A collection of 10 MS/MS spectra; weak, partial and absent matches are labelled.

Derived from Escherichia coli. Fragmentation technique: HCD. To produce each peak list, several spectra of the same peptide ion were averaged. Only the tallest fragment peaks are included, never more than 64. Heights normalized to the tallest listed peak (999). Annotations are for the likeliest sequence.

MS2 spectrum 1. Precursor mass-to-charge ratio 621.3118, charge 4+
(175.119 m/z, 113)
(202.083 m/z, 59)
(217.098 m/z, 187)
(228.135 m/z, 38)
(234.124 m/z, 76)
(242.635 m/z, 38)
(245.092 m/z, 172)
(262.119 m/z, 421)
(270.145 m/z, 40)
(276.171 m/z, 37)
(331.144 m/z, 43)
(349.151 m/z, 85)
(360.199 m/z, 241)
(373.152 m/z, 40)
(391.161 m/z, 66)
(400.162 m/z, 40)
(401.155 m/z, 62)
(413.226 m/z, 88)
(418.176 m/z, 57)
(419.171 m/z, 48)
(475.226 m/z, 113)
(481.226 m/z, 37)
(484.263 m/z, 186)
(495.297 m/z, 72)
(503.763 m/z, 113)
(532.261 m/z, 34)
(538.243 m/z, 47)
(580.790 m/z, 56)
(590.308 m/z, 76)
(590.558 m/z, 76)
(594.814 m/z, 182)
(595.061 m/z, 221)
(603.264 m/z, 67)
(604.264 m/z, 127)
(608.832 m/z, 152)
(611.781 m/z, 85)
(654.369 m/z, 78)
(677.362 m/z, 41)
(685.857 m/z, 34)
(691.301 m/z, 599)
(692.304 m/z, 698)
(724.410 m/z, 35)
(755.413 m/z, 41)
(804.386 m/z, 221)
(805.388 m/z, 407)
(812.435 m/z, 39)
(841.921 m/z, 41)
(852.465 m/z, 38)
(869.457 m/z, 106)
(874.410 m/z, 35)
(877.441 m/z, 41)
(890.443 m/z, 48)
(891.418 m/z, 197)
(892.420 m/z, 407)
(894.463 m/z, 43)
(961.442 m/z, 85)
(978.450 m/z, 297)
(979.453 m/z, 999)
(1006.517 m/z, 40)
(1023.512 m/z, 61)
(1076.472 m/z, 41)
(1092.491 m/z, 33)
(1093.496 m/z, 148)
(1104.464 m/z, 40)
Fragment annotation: 175.119 y1 | 276.171 y2 | 413.226 y3 | 484.263 y4 | 242.635 y4++ | 654.369 y6 | 755.413 y7 | 812.435 y8 | 869.457 y9 | 1006.517 y10 | 503.763 y10++ | 608.832 y12++ | 677.362 y13++ | 841.921 y16++ | 877.441 y17++ | 270.145 b2 | 234.124 y4-NH3++
Best match: [Acetyl]-VQM[Oxidation]LAQAAEEHPLHGGTGIAHTR
Confidence: 0.99

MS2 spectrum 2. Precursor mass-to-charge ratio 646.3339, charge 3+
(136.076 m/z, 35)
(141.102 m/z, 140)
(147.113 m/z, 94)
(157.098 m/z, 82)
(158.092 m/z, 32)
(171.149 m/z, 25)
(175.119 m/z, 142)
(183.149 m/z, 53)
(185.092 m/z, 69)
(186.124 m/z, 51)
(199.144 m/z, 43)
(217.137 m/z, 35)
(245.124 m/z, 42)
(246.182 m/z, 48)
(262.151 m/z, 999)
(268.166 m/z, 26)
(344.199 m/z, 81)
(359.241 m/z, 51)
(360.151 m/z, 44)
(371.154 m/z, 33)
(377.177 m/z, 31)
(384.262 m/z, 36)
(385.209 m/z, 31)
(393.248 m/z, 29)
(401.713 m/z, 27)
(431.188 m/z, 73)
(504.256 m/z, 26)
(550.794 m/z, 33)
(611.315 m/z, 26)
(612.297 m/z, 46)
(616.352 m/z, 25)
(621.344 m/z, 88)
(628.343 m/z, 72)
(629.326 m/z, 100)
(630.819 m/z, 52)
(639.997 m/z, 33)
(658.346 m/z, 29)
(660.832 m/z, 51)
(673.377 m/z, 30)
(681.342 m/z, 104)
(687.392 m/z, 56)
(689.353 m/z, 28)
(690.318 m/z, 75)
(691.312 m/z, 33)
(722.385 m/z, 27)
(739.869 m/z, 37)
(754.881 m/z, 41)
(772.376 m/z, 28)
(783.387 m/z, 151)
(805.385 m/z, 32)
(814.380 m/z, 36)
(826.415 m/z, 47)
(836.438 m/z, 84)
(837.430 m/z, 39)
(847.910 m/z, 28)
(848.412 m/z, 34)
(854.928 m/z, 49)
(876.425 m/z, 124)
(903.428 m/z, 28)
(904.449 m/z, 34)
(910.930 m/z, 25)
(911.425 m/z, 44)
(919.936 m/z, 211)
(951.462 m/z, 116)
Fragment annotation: 147.113 y1 | 246.182 y2 | 393.248 y3 | 621.344 y5 | 722.385 y6 | 836.438 y7 | 951.462 y8 | 660.832 y12++ | 826.415 y15++ | 268.166 b2-H2O | 837.430 y7 isotope
Best match: K[Carboxymethyl]VVMTGPSKDNTPMFVK
Confidence: 0.90

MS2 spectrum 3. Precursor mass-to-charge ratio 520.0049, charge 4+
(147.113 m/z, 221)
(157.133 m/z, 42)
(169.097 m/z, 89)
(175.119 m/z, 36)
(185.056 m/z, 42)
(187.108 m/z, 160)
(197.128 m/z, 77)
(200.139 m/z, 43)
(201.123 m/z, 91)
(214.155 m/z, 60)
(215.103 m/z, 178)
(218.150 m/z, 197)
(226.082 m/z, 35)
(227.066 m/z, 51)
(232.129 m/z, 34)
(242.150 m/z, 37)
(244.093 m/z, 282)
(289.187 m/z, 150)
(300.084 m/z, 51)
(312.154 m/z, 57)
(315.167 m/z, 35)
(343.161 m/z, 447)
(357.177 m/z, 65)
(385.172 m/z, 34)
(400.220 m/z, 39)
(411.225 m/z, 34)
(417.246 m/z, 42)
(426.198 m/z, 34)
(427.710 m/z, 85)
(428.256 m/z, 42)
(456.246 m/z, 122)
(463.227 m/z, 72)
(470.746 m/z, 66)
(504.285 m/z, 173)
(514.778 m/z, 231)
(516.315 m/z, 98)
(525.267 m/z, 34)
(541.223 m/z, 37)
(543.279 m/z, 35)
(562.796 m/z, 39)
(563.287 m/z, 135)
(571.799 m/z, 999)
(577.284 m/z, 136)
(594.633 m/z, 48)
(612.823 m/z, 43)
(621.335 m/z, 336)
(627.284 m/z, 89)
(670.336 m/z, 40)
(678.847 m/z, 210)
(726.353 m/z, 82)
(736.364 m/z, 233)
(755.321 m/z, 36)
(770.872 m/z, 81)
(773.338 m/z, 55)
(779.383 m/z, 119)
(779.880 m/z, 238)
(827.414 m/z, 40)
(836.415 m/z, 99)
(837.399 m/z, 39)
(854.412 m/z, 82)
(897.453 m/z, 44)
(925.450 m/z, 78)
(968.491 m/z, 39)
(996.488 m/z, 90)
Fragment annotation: 147.113 y1 | 218.150 y2 | 289.187 y3 | 417.246 y4 | 516.315 y5 | 215.103 b2 | 343.161 b3 | 456.246 b4 | 543.279 b5 | 200.139 y2-H2O | 201.123 y2-NH3 | 400.220 y4-NH3 | 525.267 b5-H2O | 755.321 b7-NH3 | 187.108 a2 | 315.167 a3 | 428.256 a4 | 357.177 DQL internal
Best match: VDQLSNDVNAM[Oxidation]RSDVQAAK
Confidence: 0.99

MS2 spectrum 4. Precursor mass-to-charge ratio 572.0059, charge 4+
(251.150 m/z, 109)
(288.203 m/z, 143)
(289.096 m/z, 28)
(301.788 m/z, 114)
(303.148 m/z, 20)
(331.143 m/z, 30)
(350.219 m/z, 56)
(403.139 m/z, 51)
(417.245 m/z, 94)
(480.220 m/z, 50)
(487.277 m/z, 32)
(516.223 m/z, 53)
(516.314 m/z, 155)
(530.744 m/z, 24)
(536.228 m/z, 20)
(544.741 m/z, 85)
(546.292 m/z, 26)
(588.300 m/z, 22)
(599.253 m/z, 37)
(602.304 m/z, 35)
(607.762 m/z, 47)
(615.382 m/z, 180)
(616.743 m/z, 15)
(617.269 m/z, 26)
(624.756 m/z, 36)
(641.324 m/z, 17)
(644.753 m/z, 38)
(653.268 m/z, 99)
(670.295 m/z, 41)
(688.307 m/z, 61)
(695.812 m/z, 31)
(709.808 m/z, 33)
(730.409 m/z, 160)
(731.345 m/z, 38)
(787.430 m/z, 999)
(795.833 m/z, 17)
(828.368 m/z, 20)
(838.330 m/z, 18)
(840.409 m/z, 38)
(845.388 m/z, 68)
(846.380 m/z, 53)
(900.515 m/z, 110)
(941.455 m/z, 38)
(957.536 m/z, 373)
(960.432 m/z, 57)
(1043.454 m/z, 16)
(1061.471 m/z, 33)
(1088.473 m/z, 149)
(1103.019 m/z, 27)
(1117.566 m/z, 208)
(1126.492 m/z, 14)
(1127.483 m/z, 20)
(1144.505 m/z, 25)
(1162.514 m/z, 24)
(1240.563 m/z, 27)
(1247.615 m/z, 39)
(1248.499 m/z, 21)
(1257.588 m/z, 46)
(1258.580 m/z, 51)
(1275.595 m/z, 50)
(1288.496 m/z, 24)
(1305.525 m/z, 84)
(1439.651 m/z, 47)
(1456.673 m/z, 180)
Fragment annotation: 288.203 y2 | 417.245 y3 | 516.314 y4 | 615.382 y5 | 730.409 y6 | 787.430 y7 | 900.515 y8 | 957.536 y9 | 1117.566 y10 | 251.150 b2 | 350.219 b3 | 1456.673 y13-H2O | 331.143 C[Carbamidomethyl]GI internal
Best match: LHVH[Phospho]DENNEC[Carbamidomethyl]GIGDVVEIR
Confidence: 0.99

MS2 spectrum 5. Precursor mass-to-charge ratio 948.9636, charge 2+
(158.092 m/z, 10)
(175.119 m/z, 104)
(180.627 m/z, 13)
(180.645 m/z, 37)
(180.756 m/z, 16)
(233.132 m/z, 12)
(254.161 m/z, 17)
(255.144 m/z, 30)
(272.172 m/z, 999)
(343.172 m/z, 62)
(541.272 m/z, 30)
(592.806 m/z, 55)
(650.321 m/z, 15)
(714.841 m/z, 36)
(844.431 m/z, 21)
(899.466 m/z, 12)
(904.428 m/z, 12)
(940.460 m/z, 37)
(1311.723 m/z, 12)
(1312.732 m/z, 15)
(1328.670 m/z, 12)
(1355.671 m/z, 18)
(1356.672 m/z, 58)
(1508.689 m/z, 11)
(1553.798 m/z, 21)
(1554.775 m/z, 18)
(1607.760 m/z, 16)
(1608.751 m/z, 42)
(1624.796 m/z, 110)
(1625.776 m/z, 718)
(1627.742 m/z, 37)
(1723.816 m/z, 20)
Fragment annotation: 175.119 y1 | 272.172 y2 | 541.272 y5 | 592.806 y11++ | 1554.775 y14 | 343.172 b3 | 899.466 b7 | 1356.672 b12 | 1625.776 b15 | 158.092 y1-NH3 | 254.161 y2-H2O | 255.144 y2-NH3 | 1723.816 y16-NH3 | 1607.760 b15-H2O | 1608.751 b15-NH3 | 1328.670 a12 | 940.460 precursor-NH3++
Best match: RADQ[Deamidated]IQWSAGIEPGDPR
Confidence: 0.50
Competing matches: RADQIQ[Deamidated]WSAGIEPGDPR (0.40)
Localization is not certain.

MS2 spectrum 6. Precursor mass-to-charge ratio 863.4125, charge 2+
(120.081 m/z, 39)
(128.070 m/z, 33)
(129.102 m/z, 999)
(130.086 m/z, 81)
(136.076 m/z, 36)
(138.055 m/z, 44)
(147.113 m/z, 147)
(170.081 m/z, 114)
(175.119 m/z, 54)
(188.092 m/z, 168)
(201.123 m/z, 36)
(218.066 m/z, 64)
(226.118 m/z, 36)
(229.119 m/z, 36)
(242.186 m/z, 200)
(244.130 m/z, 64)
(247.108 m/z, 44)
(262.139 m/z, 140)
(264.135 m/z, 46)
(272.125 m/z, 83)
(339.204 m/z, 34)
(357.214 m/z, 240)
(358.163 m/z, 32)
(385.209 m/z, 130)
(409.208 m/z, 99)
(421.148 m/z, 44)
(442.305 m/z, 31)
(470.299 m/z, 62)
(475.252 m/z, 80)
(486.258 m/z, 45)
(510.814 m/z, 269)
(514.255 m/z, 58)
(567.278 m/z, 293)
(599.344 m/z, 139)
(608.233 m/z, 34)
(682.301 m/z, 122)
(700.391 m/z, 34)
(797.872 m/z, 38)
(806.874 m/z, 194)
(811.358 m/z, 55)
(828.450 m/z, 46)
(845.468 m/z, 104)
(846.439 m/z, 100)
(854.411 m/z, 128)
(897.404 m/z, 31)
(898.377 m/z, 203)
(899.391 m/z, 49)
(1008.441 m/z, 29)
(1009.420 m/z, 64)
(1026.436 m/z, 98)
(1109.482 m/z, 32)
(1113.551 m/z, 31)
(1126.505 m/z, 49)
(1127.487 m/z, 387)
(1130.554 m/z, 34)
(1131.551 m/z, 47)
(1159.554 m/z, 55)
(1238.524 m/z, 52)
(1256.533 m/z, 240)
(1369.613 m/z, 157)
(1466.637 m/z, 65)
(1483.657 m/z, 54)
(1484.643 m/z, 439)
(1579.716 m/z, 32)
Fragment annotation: 147.113 y1 | 262.139 y2 | 409.208 y3 | 567.278 y5 | 682.301 y6 | 811.358 y7 | 898.377 y8 | 1026.436 y9 | 1127.487 y10 | 1256.533 y11 | 1369.613 y12 | 1484.643 y13 | 806.874 y14++ | 242.186 b2 | 357.214 b3 | 470.299 b4 | 599.344 b5 | 700.391 b6 | 828.450 b7 | 1159.554 b10 | 1579.716 b14 | 129.102 y1-H2O | 130.086 y1-NH3 | 244.130 y2-H2O | 1008.441 y9-H2O | 1009.420 y9-NH3 | 1109.482 y10-H2O | 1238.524 y11-H2O | 1466.637 y13-H2O | 797.872 y14-H2O++ | 339.204 b3-H2O | 514.255 b9-NH3++ | 442.305 a4 | 1131.551 a10 | 854.411 precursor-H2O++ | 201.123 DL-CO internal | 229.119 DL internal | 358.163 DLE internal | 486.258 KDLE internal | 120.081 imm. F | 899.391 y8 isotope
Best match: LKDLETQSQ[Deamidated]DGTFDK
Confidence: 0.99

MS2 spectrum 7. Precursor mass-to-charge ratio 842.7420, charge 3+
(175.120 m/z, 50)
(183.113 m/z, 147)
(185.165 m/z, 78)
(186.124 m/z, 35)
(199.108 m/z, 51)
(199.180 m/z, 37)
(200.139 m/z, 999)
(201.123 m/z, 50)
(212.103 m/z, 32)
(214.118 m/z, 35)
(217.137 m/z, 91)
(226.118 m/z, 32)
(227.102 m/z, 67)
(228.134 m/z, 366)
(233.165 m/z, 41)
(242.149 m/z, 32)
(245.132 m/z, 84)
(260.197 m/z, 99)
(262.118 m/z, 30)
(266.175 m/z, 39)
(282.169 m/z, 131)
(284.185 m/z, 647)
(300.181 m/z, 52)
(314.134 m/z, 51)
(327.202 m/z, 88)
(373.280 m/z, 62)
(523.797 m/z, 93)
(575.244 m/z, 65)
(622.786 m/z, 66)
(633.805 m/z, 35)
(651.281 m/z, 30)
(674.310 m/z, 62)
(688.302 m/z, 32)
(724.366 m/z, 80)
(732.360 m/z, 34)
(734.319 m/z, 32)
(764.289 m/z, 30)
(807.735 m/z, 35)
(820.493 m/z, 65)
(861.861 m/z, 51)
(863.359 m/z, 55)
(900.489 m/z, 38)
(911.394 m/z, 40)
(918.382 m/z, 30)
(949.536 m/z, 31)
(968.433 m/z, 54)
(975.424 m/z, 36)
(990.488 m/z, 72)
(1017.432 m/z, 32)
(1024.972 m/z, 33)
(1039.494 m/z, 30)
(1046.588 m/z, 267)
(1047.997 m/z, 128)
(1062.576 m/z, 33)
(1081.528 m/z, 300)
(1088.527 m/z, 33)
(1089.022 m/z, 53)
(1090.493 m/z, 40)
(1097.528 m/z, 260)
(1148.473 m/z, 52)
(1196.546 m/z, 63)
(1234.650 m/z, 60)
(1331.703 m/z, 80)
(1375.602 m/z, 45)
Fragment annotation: 260.197 y2 | 373.280 y3 | 820.493 y7 | 949.536 y8 | 1046.588 y9 | 523.797 y9++ | 1234.650 y11 | 1331.703 y12 | 228.134 b2 | 327.202 b3 | 200.139 a2 | 314.134 PES internal | 575.244 PESFN internal | 674.310 PESFNV internal
Best match: NIVDGNHQM[Carbamidomethyl]EPGMPESFNVLLK
Confidence: 0.60
Competing matches: NIVDGNH[Carbamidomethyl]QMEPGMPESFNVLLK (0.20)
Localization is not certain.

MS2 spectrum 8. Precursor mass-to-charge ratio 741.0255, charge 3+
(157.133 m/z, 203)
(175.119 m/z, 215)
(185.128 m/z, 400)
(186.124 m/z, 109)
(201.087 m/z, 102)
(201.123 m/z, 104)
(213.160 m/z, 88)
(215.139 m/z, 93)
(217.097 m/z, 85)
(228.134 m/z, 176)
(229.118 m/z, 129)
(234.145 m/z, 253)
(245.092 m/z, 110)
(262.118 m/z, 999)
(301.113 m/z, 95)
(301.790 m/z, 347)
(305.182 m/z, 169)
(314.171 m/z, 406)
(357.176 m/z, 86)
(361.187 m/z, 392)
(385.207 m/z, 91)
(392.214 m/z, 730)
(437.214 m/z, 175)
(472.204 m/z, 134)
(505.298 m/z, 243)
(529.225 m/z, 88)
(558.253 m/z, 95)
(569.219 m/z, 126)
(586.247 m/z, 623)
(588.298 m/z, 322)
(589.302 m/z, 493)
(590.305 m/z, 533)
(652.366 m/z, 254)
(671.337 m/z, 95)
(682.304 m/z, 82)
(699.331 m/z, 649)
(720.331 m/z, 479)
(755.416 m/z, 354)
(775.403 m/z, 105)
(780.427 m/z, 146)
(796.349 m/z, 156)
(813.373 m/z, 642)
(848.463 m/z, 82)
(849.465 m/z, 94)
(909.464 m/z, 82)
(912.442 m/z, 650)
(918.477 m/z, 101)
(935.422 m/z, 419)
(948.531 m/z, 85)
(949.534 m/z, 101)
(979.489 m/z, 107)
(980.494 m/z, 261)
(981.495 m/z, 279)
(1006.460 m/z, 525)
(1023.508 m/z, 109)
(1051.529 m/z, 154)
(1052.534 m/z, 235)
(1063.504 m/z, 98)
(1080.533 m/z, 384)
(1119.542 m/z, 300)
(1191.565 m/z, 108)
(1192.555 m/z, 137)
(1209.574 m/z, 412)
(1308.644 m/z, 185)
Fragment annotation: 234.145 y2 | 305.182 y3 | 392.214 y4 | 505.298 y5 | 652.366 y6 | 780.427 y7 | 909.464 y8 | 1023.508 y9 | 1080.533 y10 | 1209.574 y11 | 1308.644 y12 | 229.118 b2 | 1063.504 y10-NH3 | 1191.565 y11-H2O | 1192.555 y11-NH3 | 569.219 b5-H2O | 682.304 b6-H2O | 796.349 b7-H2O | 201.123 a2 | 301.113 EGN internal | 385.207 VVEG internal | 472.204 EDNI internal
Best match: [Carboxymethyl]-LGEDNINVVEGNEQFISASK
Confidence: 0.99

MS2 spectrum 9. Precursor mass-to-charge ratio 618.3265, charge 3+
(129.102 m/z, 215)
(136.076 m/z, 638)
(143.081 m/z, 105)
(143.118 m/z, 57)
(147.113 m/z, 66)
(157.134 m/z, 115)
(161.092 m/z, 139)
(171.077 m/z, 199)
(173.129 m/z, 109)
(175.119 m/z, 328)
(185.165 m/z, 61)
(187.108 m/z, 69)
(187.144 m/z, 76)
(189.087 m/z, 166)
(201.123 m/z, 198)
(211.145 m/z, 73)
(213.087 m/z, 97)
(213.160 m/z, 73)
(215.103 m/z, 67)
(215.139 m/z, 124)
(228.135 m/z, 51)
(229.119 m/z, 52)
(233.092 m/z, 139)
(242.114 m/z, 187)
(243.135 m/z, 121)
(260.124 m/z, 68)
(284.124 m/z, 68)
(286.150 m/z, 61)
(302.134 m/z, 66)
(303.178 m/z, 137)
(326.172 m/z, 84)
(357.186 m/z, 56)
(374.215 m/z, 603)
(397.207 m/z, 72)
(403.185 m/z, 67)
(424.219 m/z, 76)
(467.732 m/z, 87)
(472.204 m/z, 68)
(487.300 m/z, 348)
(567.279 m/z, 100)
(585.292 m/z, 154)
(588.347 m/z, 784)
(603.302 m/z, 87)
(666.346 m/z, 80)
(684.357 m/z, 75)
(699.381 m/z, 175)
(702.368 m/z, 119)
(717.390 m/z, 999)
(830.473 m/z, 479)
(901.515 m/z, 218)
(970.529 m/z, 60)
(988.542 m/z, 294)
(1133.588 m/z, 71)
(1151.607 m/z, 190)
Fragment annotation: 175.119 y1 | 303.178 y2 | 374.215 y3 | 487.300 y4 | 588.347 y5 | 717.390 y6 | 830.473 y7 | 901.515 y8 | 988.542 y9 | 1151.607 y10 | 189.087 b2 | 260.124 b3 | 403.185 b4 | 603.302 b6 | 702.368 b7 | 286.150 y2-NH3 | 357.186 y3-NH3 | 699.381 y6-H2O | 970.529 y9-H2O | 1133.588 y10-H2O | 171.077 b2-H2O | 242.114 b3-H2O | 472.204 b5-H2O | 585.292 b6-H2O | 684.357 b7-H2O | 161.092 a2 | 173.129 SI-CO internal | 185.165 IV-CO internal | 187.108 AE[Methyl]-CO internal | 187.144 TL-CO internal | 201.123 SI internal | 213.160 IV internal | 215.103 AE[Methyl] internal | 215.139 TL internal | 243.135 LE internal | 284.124 AE[Methyl]S-H2O internal | 302.134 AE[Methyl]S internal | 136.076 imm. Y
Best match: STAE[Methyl]SIVYSALETLAQR
Confidence: 0.99

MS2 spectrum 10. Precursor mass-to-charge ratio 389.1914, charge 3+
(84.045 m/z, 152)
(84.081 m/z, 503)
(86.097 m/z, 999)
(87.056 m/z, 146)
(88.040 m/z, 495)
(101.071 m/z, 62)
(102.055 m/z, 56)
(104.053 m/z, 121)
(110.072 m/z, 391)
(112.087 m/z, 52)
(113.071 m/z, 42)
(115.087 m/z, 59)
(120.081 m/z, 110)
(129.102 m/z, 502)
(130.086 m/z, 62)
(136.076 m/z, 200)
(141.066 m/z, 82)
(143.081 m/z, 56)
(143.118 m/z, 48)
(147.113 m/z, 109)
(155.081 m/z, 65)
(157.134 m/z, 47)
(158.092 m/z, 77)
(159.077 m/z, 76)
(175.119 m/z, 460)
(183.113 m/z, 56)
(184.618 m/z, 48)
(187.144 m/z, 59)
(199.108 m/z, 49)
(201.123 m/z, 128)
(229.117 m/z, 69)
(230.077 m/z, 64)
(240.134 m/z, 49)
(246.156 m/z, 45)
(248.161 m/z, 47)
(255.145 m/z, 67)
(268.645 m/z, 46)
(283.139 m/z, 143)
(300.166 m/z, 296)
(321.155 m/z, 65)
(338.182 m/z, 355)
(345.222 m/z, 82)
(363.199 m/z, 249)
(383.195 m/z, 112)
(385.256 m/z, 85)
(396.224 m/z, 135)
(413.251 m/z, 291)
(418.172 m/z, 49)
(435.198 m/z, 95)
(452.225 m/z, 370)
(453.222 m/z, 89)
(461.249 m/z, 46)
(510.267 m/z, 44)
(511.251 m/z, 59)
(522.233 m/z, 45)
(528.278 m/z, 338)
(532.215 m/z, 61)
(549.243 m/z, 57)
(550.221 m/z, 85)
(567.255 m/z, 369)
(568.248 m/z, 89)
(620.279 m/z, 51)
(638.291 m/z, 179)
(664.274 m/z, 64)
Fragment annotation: 175.119 y1 | 338.182 y2 | 452.225 y3 | 567.255 y4 | 638.291 y5 | 300.166 b3 | 413.251 b4 | 528.278 b5 | 158.092 y1-NH3 | 321.155 y2-NH3 | 435.198 y3-NH3 | 549.243 y4-H2O | 550.221 y4-NH3 | 283.139 b3-NH3 | 396.224 b4-NH3 | 510.267 b5-H2O | 511.251 b5-NH3 | 385.256 a4 | 201.123 LD-CO internal | 229.117 LD internal | 230.077 N[Deamidated]N internal | 84.081 imm. K-NH3 | 86.097 imm. L/I | 87.056 imm. N | 88.040 imm. D | 112.087 imm. R-NH3 | 136.076 imm. Y | 453.222 y3 isotope | 568.248 y4 isotope
Best match: KGNLDAN[Deamidated]NYR
Confidence: 0.80
Competing matches: KGNIDAN[Deamidated]NYR (0.15)